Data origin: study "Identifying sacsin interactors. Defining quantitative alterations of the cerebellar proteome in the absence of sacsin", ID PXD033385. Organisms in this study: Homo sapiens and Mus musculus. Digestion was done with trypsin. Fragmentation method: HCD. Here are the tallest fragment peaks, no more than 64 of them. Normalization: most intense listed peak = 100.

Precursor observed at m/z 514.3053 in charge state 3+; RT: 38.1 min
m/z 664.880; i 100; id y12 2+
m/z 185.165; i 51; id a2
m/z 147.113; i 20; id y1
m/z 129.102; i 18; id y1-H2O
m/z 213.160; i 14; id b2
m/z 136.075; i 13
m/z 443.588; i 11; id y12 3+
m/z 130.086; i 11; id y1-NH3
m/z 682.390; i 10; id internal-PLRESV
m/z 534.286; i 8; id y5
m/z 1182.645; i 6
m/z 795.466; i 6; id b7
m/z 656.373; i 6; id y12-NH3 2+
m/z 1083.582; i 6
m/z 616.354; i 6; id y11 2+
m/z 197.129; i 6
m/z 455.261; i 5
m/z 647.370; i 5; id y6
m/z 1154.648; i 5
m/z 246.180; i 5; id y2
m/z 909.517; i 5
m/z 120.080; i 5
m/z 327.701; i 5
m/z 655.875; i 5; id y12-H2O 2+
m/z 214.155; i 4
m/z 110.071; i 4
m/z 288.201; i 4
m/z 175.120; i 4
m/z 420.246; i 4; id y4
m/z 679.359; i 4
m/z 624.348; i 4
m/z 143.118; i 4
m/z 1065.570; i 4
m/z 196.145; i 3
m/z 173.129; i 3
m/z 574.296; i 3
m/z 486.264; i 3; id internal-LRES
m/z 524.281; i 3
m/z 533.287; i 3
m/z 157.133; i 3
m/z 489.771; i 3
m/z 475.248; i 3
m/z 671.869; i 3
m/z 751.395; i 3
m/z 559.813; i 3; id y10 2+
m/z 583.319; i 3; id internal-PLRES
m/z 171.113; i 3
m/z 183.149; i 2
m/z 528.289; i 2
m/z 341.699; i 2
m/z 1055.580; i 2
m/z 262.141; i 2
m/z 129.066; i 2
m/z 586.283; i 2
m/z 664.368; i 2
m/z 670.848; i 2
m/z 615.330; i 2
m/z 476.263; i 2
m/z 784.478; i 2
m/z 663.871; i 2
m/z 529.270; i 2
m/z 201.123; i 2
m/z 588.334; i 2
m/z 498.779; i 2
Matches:
1) VIPLRESVLNSSVK (very strong, 99%)
PTMs: none | Molecular formula: C68H121N19O21 | Monoisotopic mass: 1539.8984 Da | Precursor error: -2.8 ppm | Intensity explained: 64% | Bond coverage: 9 of 13 | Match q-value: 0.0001 | Neutral mass: 1539.894 Da | Order taken from the database: V1-I2, R5-S7